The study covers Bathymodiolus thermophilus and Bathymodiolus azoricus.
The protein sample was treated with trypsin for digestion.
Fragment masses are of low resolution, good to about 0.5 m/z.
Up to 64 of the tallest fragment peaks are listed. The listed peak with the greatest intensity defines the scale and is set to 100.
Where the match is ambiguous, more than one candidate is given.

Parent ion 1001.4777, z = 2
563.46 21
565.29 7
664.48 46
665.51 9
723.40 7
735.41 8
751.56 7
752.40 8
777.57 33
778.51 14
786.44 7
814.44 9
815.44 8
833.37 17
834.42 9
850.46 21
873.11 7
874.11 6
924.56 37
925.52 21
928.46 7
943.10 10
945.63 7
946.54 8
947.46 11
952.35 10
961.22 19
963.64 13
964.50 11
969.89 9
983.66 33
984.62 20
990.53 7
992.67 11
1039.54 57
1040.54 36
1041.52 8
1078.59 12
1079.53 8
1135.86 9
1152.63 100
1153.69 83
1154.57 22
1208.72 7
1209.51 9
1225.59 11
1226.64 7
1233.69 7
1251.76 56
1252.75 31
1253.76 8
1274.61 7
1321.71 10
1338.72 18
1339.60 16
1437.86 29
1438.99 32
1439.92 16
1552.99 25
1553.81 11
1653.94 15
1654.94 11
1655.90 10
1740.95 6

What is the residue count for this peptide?
Residue count: 17.

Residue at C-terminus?
K (lysine).

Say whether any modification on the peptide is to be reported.
Yes (oxidation on M1).

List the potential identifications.
1. M(ox)NSTDWVLDFLTTDSLK, confident, 99%

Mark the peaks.
1152.63 (y10) | 1153.69 (y10 iso1) | 1039.54 (y9) | 1251.76 (y11) | 664.48 (y6) | 924.56 (y8) | 1040.54 (y9 iso1) | 777.57 (y7) | 1438.99 (y12 iso1) | 1252.75 (y11 iso1) | 1437.86 (y12) | 1552.99 (y13) | 925.52 (y8 iso1) | 850.46 (b7) | 563.46 (y5) | 1338.72 (b11) | 833.37 (b7-17) | 1339.60 (b11 iso1) | 1653.94 (y14) | 778.51 (y7 iso1) | 963.64 (b8) | 1078.59 (b9) | 992.67 (precursor-18^2) | 1225.59 (b10) | 1654.94 (y14 iso1) | 1553.81 (y13 iso1) | 1321.71 (b11-17) | 834.42 (b7-17 iso1) | 665.51 (y6 iso1) | 1079.53 (b9 iso1) | 946.54 (b8-17) | 1233.69 (y11-18) | 1226.64 (b10 iso1) | 565.29 (b5) | 723.40 (a6) | 945.63 (b8-18) | 1208.72 (b10-17) | 751.56 (b6) | 1740.95 (y15)

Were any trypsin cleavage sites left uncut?
The peptide contains none.